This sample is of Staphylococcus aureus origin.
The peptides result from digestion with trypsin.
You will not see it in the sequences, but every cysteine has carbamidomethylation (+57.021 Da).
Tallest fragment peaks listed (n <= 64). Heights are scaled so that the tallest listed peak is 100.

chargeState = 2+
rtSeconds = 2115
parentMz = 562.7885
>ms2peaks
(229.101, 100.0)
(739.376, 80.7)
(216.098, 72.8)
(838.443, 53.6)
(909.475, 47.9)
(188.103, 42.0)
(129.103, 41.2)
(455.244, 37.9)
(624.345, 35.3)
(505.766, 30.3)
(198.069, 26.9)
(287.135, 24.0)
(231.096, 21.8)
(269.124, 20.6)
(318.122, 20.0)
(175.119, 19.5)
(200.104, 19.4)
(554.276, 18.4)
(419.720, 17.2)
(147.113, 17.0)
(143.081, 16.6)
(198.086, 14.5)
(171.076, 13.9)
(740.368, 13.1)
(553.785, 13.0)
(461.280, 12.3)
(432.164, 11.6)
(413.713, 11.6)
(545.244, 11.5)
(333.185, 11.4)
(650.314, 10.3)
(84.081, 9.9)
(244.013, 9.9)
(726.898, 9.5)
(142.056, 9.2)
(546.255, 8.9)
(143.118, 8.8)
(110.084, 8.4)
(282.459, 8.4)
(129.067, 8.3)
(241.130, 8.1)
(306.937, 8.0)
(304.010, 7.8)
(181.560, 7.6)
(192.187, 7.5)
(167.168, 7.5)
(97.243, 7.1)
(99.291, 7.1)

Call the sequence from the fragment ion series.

The precursor sits at m/z 562.7885 with charge 2+, so the neutral mass is 1123.562 Da.

y series read C-terminus first; origin at water plus a proton (19.018):
y1 175.119: +156.101 = R
y3 333.185: +158.066 = possibly A + S, or G + T
y4 461.280: +128.095 = K
y5 624.345: +163.065 = Y
y6 739.376: +115.031 = D
y7 838.443: +99.067 = V
y8 909.475: +71.032 = A
Final y -> MH+: 215.09 = possibly N + T, or Q + S

Stepping through the b ions from the N-terminus, beginning from a proton (1.007):
b2 216.098: +215.091 = possibly N + T, or Q + S
b3 287.135: +71.037 = A

Partial sequence: [215.091 Da]AVDYK[158.066 Da]R.

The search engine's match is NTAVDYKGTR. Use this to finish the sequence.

215.091 = NT (calculated 215.091)
158.066 = GT (calculated 158.069)
Total: 1123.562 Da calculated, 1123.562 Da from the precursor.

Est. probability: 0.99
Interpreted peaks:
m/z 175.119: y1
m/z 333.185: y3
m/z 461.280: y4
m/z 624.345: y5
m/z 739.376: y6
m/z 838.443: y7
m/z 419.720: y7(2+)
m/z 909.475: y8
m/z 455.244: y8(2+)
m/z 505.766: y9(2+)
m/z 216.098: b2
m/z 287.135: b3
m/z 198.086: b2-H2O
m/z 269.124: b3-H2O
m/z 188.103: a2
m/z 553.785: p-H2O(2+)
m/z 554.276: p-NH3(2+)
m/z 84.081: immonium K-NH3